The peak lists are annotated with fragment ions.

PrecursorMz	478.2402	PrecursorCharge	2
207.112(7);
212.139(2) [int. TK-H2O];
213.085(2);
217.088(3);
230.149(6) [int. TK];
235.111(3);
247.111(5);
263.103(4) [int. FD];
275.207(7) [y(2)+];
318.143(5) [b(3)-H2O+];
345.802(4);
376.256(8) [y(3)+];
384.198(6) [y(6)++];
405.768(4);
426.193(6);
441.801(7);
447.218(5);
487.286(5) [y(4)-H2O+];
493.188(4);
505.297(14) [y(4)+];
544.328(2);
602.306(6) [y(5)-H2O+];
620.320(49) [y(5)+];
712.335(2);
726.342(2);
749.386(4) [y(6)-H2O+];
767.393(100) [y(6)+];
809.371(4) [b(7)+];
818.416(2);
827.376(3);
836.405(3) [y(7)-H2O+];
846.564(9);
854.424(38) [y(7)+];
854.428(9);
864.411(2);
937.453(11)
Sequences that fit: {"TSFDETKK": "99%"}
Mass error: +0.0 ppm; Bond coverage: 7 of 7; Stretches of unproven order: none

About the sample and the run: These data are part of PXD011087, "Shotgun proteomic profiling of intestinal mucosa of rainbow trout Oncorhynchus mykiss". The sample derives from Oncorhynchus mykiss. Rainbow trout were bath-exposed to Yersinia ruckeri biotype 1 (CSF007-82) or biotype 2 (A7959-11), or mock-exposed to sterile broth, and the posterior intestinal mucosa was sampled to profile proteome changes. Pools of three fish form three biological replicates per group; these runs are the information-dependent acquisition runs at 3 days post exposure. Posterior intestinal mucosa scraped, pooled from 3 fish, lysed in urea/thiourea/CHAPS buffer, FASP digestion with trypsin/Lys-C, iRT peptides spiked; microflow C18 LC on TripleTOF 5600+, information-dependent acquisition (Top-40) for library, SWATH for quantification. Recorded for this sample: material: posterior intestinal mucosa; treatment: Yersinia ruckeri biotype 2 (A7959-11) bath exposure; time: 3 days post exposure; extract: FASP tryptic digest. Cleaved with trypsin. Acquired on TripleTOF 5600.